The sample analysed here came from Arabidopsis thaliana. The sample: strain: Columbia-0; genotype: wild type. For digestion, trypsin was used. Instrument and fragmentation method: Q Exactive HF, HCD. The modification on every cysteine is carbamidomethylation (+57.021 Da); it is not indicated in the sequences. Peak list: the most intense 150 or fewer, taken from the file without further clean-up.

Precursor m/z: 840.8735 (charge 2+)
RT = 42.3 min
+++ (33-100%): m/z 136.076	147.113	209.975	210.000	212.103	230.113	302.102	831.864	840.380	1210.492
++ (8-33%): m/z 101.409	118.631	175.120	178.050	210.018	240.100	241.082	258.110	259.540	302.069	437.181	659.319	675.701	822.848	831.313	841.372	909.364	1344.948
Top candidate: QTIQTAEDEEVM(+15.99)DR
Confidence: very likely, 90%
Modified residues: oxidation on M12 | Theoretical neutral mass: 1679.7308 Da | Precursor mass error: +1.0 ppm | Backbone bonds with an ion: 5 of 13 | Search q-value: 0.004 | Protein match: DEAD-box ATP-dependent RNA helicase 18 (RH18, Q9FLB0) | Position in protein: 552-565 | Organism: Arabidopsis thaliana | Stretches of unproven order: Q1-T2, I3-Q4, T5-E7, D8-V11, M12-D13
Peaks accounted for:
ion	m/z
y(1)	175.12
b(2)-H2O	212.10
b(2)	230.11
y(3)	437.18
p-H2O^2	831.86
y(7)	909.36
y(10)	1210.49